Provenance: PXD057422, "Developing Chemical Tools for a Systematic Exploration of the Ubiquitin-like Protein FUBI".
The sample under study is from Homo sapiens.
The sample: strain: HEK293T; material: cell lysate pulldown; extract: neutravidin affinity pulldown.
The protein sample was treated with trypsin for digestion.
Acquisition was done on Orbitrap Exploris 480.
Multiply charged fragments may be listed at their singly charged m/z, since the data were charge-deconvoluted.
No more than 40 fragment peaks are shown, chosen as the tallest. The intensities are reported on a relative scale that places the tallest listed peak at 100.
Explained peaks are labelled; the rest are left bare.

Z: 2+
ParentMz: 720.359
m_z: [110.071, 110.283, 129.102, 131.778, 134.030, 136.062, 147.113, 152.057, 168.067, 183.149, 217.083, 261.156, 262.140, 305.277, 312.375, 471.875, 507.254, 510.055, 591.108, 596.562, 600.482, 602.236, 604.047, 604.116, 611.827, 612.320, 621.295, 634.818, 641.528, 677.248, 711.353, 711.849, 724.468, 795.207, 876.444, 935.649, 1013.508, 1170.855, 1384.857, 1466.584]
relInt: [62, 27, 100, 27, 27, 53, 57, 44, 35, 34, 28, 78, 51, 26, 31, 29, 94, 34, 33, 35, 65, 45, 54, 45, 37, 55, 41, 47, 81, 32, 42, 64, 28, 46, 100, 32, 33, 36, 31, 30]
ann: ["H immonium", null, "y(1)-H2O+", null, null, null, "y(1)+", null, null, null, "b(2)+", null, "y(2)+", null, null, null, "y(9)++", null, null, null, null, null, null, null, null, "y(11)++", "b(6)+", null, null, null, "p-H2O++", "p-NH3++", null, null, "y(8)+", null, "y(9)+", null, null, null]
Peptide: ESPLHGTQNTIN[+0.9840]K (medium) / ESPLHGTQN[+0.9840]TINK (very low) / ESPLHGTQ[+0.9840]NTINK (very low)
Localization is not certain.
Organism: Gallus gallus
Measured neutral mass: 1438.703 Da